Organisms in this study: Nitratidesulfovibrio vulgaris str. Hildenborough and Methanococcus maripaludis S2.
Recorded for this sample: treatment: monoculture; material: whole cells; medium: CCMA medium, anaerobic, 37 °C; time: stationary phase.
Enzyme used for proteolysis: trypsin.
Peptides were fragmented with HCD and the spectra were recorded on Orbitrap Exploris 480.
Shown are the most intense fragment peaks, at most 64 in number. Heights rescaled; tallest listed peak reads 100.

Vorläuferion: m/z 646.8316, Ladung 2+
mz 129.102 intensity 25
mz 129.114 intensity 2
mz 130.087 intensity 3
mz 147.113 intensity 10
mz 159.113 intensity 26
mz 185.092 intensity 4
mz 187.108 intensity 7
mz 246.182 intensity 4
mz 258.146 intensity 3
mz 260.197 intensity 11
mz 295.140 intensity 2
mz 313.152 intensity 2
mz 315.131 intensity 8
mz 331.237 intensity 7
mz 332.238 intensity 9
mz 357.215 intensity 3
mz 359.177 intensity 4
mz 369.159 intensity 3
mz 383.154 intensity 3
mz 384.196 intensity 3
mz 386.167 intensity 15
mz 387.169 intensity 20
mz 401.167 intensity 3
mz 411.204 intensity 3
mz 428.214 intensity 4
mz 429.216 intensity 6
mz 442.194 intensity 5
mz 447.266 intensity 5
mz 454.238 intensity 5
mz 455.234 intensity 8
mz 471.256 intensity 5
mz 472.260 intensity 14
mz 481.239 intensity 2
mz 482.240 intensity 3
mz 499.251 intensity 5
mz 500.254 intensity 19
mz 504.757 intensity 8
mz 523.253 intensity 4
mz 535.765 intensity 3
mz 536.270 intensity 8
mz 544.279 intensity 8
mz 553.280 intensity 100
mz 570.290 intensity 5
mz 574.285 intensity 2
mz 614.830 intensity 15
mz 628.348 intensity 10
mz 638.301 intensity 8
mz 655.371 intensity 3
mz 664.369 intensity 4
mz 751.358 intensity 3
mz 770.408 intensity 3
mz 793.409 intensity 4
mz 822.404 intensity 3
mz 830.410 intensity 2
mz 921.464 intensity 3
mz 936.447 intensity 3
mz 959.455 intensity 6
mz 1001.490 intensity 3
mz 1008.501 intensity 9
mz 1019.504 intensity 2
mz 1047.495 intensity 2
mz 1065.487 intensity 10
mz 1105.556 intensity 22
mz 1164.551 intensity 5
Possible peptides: {"KVENAIDTM(+15.99)QK": "90%"}
Precursor error: +3.4 ppm; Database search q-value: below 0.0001; Species: Methanococcus maripaludis; Order not shown by the fragments: T8-Q10
Interpreted peaks: y1-18 129.102 | p-64^2 614.830 | y1 147.113 | y9 1065.487 | y10 1164.551 | b4 471.256 | y4 523.253 | y9-64 1001.490 | y2-17 258.146 | b7 770.408 | y7 822.404 | y1-17 130.087 | y6 751.358 | b3 357.215 | y8 936.447 | b6 655.371 | y5-64 574.285